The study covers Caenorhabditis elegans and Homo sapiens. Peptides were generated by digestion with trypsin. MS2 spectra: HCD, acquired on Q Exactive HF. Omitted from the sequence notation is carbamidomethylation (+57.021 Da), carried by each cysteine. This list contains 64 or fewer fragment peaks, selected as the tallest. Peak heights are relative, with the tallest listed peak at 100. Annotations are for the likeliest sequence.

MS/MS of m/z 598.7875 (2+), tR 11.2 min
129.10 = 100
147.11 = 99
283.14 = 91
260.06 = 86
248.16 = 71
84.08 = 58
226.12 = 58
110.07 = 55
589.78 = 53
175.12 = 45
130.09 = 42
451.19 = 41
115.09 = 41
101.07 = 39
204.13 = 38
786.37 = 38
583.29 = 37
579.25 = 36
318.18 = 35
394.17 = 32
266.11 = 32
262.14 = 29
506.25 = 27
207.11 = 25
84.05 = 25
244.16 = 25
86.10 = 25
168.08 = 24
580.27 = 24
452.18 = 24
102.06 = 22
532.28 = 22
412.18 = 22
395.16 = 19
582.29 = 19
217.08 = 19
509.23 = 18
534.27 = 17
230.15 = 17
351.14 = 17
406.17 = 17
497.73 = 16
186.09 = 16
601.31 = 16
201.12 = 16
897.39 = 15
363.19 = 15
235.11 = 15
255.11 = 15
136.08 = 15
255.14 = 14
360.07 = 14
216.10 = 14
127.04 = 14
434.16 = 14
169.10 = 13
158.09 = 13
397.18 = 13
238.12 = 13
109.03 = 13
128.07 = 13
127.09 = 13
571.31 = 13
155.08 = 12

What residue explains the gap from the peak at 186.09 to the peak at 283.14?
The difference is 97.05, which corresponds to proline (P), residue mass 97.05.

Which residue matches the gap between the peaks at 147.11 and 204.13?
The gap is 57.02, which matches glycine (G), residue mass 57.02.

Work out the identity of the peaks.
147.11 is y1 +K | 204.13 is y2 +G | 318.18 is y3 +N | 786.37 is y8 | 506.25 is y10++ +PQ | 186.09 is b2 +QG | 283.14 is b3 +P | 129.10 is y1-H2O | 130.09 is y1-NH3 | 583.29 is y6-NH3 | 497.73 is y10-NH3++ | 168.08 is b2-H2O | 266.11 is b3-NH3 | 394.17 is b4-NH3 | 451.19 is b5-NH3 | 579.25 is b6-H2O | 101.07 is a1 | 158.09 is a2 | 255.14 is a3 | 589.78 is precursor-H2O++ | 397.18 is int PGQN | 412.18 is int PQGE | 509.23 is int PQGEP | 84.05 is imm E-H2O | 84.08 is imm K-NH3 | 102.06 is imm E

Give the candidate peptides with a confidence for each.
QGPQGEPGQNGK [confident, 99%]

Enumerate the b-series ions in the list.
b2 and b3.

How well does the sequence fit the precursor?
The calculated value is m/z 598.7864, and the resulting error is +1.9 ppm.